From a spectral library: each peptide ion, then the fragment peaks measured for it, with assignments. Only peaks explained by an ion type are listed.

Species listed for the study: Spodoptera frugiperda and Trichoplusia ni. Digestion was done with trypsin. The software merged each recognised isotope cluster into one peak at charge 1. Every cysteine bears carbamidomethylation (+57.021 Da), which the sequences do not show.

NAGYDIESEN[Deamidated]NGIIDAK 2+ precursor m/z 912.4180
BEGIN PEAKS
• 129.102 = 0.08 y1-H2O
• 136.076 = 0.21 imm. Y
• 147.113 = 0.09 y1
• 158.093 = 0.35 a2
• 169.061 = 0.08 b2-NH3
• 186.087 = 1.00 b2
• 193.097 = 0.11 GY-CO internal
• 201.123 = 0.09 y2-NH3
• 218.150 = 0.35 y2
• 221.092 = 0.08 GY internal
• 226.083 = 0.06 b3-NH3
• 229.118 = 0.07 DI internal
• 243.109 = 0.44 b3
• 279.098 = 0.12 YD internal
• 287.101 = 0.06 N[Deamidated]NG internal
• 333.177 = 0.43 y3
• 336.119 = 0.31 GYD internal
• 378.178 = 0.11 a4
• 400.186 = 0.07 N[Deamidated]NGI internal
• 406.175 = 0.07 b4
• 407.156 = 0.21 AGYD internal
• 446.262 = 0.50 y4
• 503.188 = 0.11 b5-H2O
• 504.172 = 0.21 b5-NH3
• 521.200 = 0.22 b5
• 559.348 = 0.07 y5
• 606.290 = 0.06 a6
• 616.372 = 0.32 y6
• 617.262 = 0.07 b6-NH3
• 634.288 = 0.06 b6
• 713.386 = 0.03 y7-NH3
• 730.409 = 0.64 y7
• 745.310 = 0.09 b7-H2O
• 845.438 = 0.68 y8
• 974.476 = 0.21 y9
• 1043.496 = 0.05 y10-H2O
• 1061.511 = 0.92 y10
• 1172.541 = 0.21 y11-H2O
• 1173.530 = 0.10 y11-NH3
• 1190.554 = 0.85 y11
• 1303.641 = 0.34 y12
• 1418.666 = 0.31 y13
• 1638.757 = 0.12 y15
END PEAKS
Estimated confidence: highly likely

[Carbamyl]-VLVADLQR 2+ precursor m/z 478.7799
BEGIN PEAKS
• 143.082 = 0.33 b1
• 175.119 = 0.12 y1
• 256.165 = 0.44 b2
• 355.235 = 0.06 b3
• 416.262 = 0.25 y3
• 531.292 = 0.21 y4
• 602.326 = 1.00 y5
• 701.396 = 0.86 y6
• 814.481 = 0.54 y7
END PEAKS
Estimated confidence: highly likely